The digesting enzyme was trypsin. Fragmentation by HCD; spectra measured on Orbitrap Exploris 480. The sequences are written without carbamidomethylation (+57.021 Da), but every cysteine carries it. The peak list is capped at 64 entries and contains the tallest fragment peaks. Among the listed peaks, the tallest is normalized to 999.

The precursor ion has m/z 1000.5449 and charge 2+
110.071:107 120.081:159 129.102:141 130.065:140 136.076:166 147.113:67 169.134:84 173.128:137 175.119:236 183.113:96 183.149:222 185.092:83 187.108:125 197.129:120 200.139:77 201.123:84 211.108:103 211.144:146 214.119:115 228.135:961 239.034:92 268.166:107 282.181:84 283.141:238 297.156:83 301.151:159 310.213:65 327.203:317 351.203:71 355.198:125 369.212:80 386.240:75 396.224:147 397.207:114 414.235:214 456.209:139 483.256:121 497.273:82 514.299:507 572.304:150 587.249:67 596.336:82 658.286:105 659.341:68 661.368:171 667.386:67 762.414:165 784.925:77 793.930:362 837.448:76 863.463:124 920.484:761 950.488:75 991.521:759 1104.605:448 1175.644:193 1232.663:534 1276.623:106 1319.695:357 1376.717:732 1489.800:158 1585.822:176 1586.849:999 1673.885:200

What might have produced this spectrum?
LNVSPLGSGALAGTTFPLER, probability 0.99

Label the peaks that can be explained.
immonium F 120.081; y1 175.119; internal PL-CO 183.149; internal SP 185.092; internal VS 187.108; a2 200.139; b2-NH3 211.108; internal PL 211.144; internal NV 214.119; b2 228.135; internal PLG 268.166; internal NVS-H2O 283.141; internal NVS 301.151; b3 327.203; internal SPLG 355.198; a4 386.240; b4-H2O 396.224; b4-NH3 397.207; b4 414.235; internal PLGSGA 483.256; y4-NH3 497.273; y4 514.299; y5 661.368; y6 762.414; y16-H2O^2 784.925; y16^2 793.930; y17^2 837.448; y7 863.463; y8 920.484; y9 991.521; y10 1104.605; y11 1175.644; y12 1232.663; y13 1319.695; y14 1376.717; y15 1489.800; y16 1586.849; y17 1673.885

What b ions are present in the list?
b2, b3 and b4.